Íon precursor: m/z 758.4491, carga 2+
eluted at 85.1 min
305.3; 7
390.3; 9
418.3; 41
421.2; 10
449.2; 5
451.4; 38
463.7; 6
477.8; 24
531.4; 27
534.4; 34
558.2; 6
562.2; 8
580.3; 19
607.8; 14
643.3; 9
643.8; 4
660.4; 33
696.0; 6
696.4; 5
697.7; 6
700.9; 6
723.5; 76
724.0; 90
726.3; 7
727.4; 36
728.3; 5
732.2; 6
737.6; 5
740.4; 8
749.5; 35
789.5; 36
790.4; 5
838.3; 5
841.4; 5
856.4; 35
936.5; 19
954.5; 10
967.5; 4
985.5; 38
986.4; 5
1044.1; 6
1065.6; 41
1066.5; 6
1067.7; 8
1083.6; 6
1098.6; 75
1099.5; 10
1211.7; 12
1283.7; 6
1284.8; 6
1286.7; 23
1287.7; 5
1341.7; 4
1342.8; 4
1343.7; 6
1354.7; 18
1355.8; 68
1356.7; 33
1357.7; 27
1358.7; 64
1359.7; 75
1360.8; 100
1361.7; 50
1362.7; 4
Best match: [TMTpro]-LLEEFEK[TMTpro]
Conf.: almost certain, 99%
PTMs: a TMTpro tag on the N-terminus and a TMTpro tag on K7
Calculated monoisotopic mass: 1514.8841 Da
Mass error: -0.3 ppm
Matched intensity: 37%
Backbone bonds with an ion: 6 of 6
Protein: Uncharacterized protein (KY5_0894c, A0A291Q2S6)
Protein positions: 202-208
Organism: Streptomyces formicae
Measured neutral mass: 1514.884 Da
Stretches of unproven order: none
Peak identities: 451.4 -> y1, 580.3 -> y2, 727.4 -> y3, 856.4 -> y4, 985.5 -> y5, 1098.6 -> y6, 418.3 -> b1, 531.4 -> b2, 660.4 -> b3, 789.5 -> b4, 936.5 -> b5, 1065.6 -> b6, 562.2 -> y2-H2O, 967.5 -> y5-H2O, 390.3 -> a1, 749.5 -> prec-H2O++, 728.3 -> y3 isotope, 790.4 -> b4 isotope, 986.4 -> y5 isotope, 1066.5 -> b6 isotope, 1099.5 -> y6 isotope

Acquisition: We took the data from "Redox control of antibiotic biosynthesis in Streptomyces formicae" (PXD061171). Sample from Streptomyces formicae. Experimental condition: material: whole-cell biomass; medium: SFM agar; time: 5 days growth. Digest: trypsin. Instrument: Orbitrap Eclipse (fragmentation by CID). Fragment m/z values are accurate only to about 0.5.